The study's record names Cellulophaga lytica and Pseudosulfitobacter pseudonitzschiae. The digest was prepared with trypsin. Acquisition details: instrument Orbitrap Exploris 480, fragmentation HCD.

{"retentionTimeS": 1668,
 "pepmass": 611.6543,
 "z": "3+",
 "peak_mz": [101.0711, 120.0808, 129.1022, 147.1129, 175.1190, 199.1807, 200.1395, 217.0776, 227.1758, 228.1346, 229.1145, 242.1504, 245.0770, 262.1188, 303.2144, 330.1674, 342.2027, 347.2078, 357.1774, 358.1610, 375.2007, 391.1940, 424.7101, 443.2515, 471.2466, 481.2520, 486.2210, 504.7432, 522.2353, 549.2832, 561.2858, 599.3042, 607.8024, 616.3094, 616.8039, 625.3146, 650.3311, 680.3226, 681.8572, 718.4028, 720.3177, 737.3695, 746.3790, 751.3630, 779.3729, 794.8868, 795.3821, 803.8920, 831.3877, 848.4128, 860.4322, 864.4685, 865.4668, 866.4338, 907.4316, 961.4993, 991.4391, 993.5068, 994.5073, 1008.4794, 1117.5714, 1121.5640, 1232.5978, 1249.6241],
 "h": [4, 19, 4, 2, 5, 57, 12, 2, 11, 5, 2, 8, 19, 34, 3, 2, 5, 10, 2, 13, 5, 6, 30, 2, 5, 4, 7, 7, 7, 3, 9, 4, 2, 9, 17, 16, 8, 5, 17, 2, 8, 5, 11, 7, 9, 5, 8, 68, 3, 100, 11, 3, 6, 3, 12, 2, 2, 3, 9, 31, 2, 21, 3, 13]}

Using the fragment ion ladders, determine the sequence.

The neutral mass is 1831.941 Da for the 3+ precursor at m/z 611.6543.

The y ions, taken from the C-terminus, build up from water plus a proton (19.018):
y1 175.1190: +156.1012 = R
y3 391.1940: +216.0750 = a gap that could be C + L/I, or D + T, or E + S
y4 522.2353: +131.0413 = M
y5 650.3311: +128.0958 = K
y6 779.3729: +129.0418 = E
y7 907.4316: +128.0587 = Q
y8 1008.4794: +101.0478 = T
y9 1121.5640: +113.0846 = L/I
y10 1249.6241: +128.0601 = Q
Last y ion to MH+: 583.32 = a stretch of undetermined residues

Start at 1.007 (a proton) and follow the b series from the N-terminus:
b2 227.1758: +226.1685 = maybe L/I + L/I
b3 342.2027: +115.0269 = D
b4 471.2466: +129.0439 = E

Across the two ladders, b 471.2466 to the complement of y 1249.6241: 113.08 = L/I

Sequence with mass gaps: <226.1685>DELQLTQEKM<216.0750>R. I and L are not distinguished.

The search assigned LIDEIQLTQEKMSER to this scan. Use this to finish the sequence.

LI accounts for the 226.1685 gap (calc. 226.168).
SE accounts for the 216.0750 gap (calc. 216.075).
Its calculated mass is 1831.935 Da, and the precursor gives 1831.941.

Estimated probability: 99%
Labelled peaks: 175.12 y1, 391.19 y3, 522.24 y4, 650.33 y5, 779.37 y6, 907.43 y7, 1008.48 y8, 504.74 y8++, 1121.56 y9, 561.29 y9++, 1249.62 y10, 625.31 y10++, 681.86 y11++, 746.38 y12++, 803.89 y13++, 860.43 y14++, 227.18 b2, 342.20 b3, 471.25 b4, 1232.60 y10-NH3, 616.31 y10-H2O++, 616.80 y10-NH3++, 737.37 y12-H2O++, 794.89 y13-H2O++, 795.38 y13-NH3++, 199.18 a2, 443.25 a4, 242.15 int. IQ, 245.08 int. DE, 358.16 int. IDE, 486.22 int. DEIQ, 101.07 immonium Q
Further peaks fit a co-eluting peptide: GGFIPAMMDRK (2+), giving 147.11 y1, 262.12 b3, 303.21 y2, 375.20 b4, 549.28 y4, 680.32 y5, 751.36 y6, 848.41 y7, 961.50 y8